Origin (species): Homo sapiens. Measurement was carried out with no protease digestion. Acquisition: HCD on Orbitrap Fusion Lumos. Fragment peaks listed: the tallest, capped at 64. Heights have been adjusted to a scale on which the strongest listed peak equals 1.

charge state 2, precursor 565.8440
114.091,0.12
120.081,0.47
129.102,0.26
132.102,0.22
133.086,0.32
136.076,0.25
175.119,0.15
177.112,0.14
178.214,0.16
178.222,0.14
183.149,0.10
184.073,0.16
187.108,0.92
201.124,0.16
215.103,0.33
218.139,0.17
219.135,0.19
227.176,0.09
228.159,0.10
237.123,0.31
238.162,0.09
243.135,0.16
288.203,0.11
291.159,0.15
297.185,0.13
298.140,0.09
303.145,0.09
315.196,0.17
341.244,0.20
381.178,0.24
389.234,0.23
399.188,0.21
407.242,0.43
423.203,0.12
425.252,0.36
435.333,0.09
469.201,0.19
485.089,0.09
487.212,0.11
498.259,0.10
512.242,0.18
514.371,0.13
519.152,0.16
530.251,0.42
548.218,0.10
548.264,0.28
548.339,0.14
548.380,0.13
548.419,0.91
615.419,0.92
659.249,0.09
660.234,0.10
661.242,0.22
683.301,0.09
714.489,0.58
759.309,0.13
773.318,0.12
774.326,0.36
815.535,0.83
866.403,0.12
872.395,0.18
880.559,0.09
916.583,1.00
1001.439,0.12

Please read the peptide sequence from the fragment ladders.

Precursor m/z 565.8440 at 2+ works out to 1129.673 Da neutral mass.

Stepping through the y ions from the C-terminus, beginning from water plus a proton (19.018):
y1 175.119: +156.101 = R
y2 288.203: +113.084 = L/I
y4 514.371: +226.168 = maybe L/I + L/I
y5 615.419: +101.048 = T
y6 714.489: +99.070 = V
y7 815.535: +101.046 = T
y8 916.583: +101.048 = T
Difference between MH+ and the last y ion: 214.10 = a gap that could be D + V

Reading, N- to C-terminus: <gap 214.10>TTVT<gap 226.168>LR (unresolved stretches are given as masses). Mass does not tell L from I, so L stands for either.

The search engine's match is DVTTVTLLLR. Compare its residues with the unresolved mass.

214.10 = DV (calculated 214.095)
226.168 = LL (calculated 226.168)
Total: 1129.671 Da calculated, 1129.673 Da from the precursor.

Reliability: very strong
Annotated peaks:
y1	175.119
y2	288.203
y4	514.371
y5	615.419
y6	714.489
y7	815.535
y8	916.583
b2	215.103
b3-H2O	298.140
b4-H2O	399.188
b5-H2O	498.259
a2	187.108